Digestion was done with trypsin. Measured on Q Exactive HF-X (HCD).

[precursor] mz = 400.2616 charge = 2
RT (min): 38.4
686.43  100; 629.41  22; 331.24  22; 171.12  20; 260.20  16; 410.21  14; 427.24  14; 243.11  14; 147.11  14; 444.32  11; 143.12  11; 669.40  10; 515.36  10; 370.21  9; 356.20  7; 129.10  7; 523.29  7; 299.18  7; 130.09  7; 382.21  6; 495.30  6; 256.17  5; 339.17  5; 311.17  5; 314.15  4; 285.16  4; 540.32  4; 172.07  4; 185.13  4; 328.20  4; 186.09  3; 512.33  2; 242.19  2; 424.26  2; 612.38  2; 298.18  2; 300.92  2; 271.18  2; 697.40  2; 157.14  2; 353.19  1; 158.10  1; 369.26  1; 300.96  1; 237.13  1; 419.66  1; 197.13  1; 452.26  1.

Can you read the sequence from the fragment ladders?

With m/z 400.2616 and charge 2+, the precursor has a neutral mass of 798.509 Da.

y series read C-terminus first; origin at water plus a proton (19.018):
y1 147.11: +128.09 = K
y2 260.20: +113.09 = L/I
y3 331.24: +71.04 = A
y4 444.32: +113.08 = L/I
y5 515.36: +71.04 = A
y6 629.41: +114.05 = N
y7 686.43: +57.02 = G
MH+ minus the last y ion: 113.09 = L/I

b series, N-terminal end first, starting from the mass of a proton (1.007):
b2 171.12: +170.11 = a mass that would fit A + V, or G + L/I
b3 285.16: +114.04 = N
b4 356.20: +71.04 = A
b6 540.32: +184.12 = a mass that would fit A + L/I
(MH+ - H2O) less the final b ion: 241.19 = a mass that would fit K + L/I

The sequence assigned to this spectrum is IGNALALK, and its computed mass is 798.496 Da. The steps do not tell L from I, so the letters chosen there are not shown by the ladders.

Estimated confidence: secure
Marked peaks: 129.10: y1-H2O | 130.09: y1-NH3 | 143.12: a2 | 147.11: y1 | 157.14: internal-AL-CO | 158.10: internal-NA-CO | 171.12: b2 | 172.07: internal-GN | 185.13: internal-AL | 186.09: internal-NA | 242.19: y2-H2O | 243.11: internal-GNA | 256.17: internal-ALA | 260.20: y2 | 285.16: b3 | 299.18: internal-NAL | 328.20: a4 | 331.24: y3 | 339.17: b4-NH3 | 356.20: b4 | 369.26: internal-ALAL | 370.21: internal-NALA | 444.32: y4 | 452.26: b5-NH3 | 512.33: a6 | 515.36: y5 | 523.29: b6-NH3 | 540.32: b6 | 612.38: y6-NH3 | 629.41: y6 | 669.40: y7-NH3 | 686.43: y7